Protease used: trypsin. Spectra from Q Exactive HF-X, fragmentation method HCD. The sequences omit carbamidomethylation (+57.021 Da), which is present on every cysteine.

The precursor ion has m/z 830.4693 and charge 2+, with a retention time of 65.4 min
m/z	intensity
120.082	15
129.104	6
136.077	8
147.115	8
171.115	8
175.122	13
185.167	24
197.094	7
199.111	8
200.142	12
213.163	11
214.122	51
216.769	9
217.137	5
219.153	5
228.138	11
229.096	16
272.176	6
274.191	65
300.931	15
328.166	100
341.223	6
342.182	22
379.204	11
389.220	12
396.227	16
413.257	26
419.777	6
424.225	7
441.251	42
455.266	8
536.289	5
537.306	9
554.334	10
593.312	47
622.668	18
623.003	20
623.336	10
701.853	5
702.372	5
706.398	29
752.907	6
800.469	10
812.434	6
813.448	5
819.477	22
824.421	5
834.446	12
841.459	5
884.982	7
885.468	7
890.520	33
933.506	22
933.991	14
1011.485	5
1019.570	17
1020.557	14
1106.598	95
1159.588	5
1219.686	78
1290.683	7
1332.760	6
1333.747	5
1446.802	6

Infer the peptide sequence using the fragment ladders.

Precursor m/z 830.4693, charge 2+, neutral mass 1658.924 Da.

y series | from C-terminus | start H2O + H+ (19.018):
y1 175.122: +156.104 = R
y2 274.191: +99.069 = V
y3 389.220: +115.029 = D
y4 536.289: +147.069 = F
y5 593.312: +57.023 = G
y6 706.398: +113.086 = L/I
y7 819.477: +113.079 = L/I
y8 890.520: +71.043 = A
y9 1019.570: +129.050 = E
y10 1106.598: +87.028 = S
y11 1219.686: +113.088 = L/I
y12 1332.760: +113.074 = L/I
y13 1446.802: +114.042 = N
Delta mass, final y ion to intact peptide (MH+): 213.13 = possibly G + R, or N + V

b series, N-terminal residue first, counted from a proton (1.007):
b2 214.122: +213.115 = possibly G + R, or N + V
b3 328.166: +114.044 = N
b4 441.251: +113.085 = L/I
b5 554.334: +113.083 = L/I
b? 841.459: +287.125 = possibly M + R, or T + W

These steps get as far as [gap 213.115]NLLSEALLGFDVR, leaving the gaps open. L stands for leucine or isoleucine, which have the same mass.

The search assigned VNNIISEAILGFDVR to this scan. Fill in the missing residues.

- VN: calculated 213.111, observed 213.115
Whole peptide: calculated 1658.899 Da, measured 1658.924.

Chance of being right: 0.99
Ions assigned: 120.082 imm. F, 171.115 internal LG, 175.122 y1, 197.094 b2-17, 200.142 internal NI-28, 214.122 b2, 228.138 internal NI, 229.096 internal NN, 274.191 y2, 328.166 b3, 341.223 internal NII, 342.182 internal NNI, 389.220 y3, 413.257 a4, 424.225 b4-17, 441.251 b4, 455.266 internal NNII, 536.289 y4, 537.306 b5-17, 554.334 b5, 593.312 y5, 706.398 y6, 819.477 y7, 824.421 b8-17, 841.459 b8, 890.520 y8, 1019.570 y9, 1106.598 y10, 1219.686 y11, 1332.760 y12, 1446.802 y13